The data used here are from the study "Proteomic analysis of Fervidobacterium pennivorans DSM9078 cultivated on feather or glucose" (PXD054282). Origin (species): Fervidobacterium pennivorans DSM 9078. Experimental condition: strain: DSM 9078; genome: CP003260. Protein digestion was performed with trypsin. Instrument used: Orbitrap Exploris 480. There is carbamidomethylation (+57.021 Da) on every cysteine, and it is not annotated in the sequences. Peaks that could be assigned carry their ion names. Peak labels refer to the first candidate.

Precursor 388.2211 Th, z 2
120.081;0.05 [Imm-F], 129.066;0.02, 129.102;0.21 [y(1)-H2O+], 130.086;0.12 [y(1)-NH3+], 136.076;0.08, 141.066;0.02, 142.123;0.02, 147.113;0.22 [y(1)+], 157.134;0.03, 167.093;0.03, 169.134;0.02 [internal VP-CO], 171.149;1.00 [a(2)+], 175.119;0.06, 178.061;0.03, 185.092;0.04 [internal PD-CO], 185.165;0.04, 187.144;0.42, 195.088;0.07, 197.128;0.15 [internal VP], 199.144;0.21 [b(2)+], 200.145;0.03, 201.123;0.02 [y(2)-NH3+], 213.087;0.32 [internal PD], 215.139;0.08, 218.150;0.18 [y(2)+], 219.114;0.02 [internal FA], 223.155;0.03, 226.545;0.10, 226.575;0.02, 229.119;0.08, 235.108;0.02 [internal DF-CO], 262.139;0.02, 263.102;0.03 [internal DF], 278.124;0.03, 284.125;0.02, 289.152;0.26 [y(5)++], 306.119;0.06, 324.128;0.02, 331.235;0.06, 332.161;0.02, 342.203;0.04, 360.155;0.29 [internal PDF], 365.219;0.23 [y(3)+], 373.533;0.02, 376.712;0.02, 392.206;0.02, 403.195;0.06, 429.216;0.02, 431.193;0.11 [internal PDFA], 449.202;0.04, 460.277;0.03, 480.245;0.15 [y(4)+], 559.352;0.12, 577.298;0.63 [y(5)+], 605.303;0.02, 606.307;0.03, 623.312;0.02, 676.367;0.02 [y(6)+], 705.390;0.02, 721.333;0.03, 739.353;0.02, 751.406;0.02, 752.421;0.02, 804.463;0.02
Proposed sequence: VVPDFAK
How sure: confident
Modifications: none
Elemental formula: C37H58N8O10
Theoretical neutral mass: 774.4276 Da
Precursor error: +0.1 ppm
Share of listed intensity explained: 69%
Cleavages seen: 6 of 6
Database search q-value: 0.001
Source protein: Transporter (Ferpe_1820, H9UEC8)
Residues: 488-494
Species: Fervidobacterium pennivorans
Stretches of unproven order: none